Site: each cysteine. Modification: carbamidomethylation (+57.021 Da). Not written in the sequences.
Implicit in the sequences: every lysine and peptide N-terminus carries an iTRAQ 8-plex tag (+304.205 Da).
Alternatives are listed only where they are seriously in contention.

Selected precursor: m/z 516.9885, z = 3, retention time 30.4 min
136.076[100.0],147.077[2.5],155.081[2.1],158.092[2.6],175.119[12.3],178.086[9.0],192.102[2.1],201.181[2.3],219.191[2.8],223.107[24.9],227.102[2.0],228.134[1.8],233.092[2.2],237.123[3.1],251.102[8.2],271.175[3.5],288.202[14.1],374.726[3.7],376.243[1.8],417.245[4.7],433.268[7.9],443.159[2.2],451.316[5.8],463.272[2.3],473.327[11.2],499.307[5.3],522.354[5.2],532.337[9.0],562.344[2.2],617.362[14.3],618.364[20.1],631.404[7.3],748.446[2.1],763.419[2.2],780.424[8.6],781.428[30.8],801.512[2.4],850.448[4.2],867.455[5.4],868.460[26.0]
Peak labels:
- b2, 532.337
- b1, 433.268
- b3, 631.404
- y1, 451.316
- y2, 522.354
- y4^2, 374.726
- b5, 801.512
- y4, 748.446
Match: QVVLGPEAK (0.90)
PTMs: only the fixed ones
Elemental formula: C56[13C]14H121N17[15N]2O19
Monoisotopic mass: 1547.9497 Da
Mass error: -3.9 ppm
Matched intensity: 11%
Backbone bonds with an ion: 6 of 8
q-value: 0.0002
Protein's organism: Penaeus vannamei
Observed mass: 1547.944 Da
Order taken from the database: L4-G5, P6-E7

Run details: Material from Penaeus vannamei was analysed. Proteins were cut into peptides with trypsin. MS instrument: Q Exactive HF.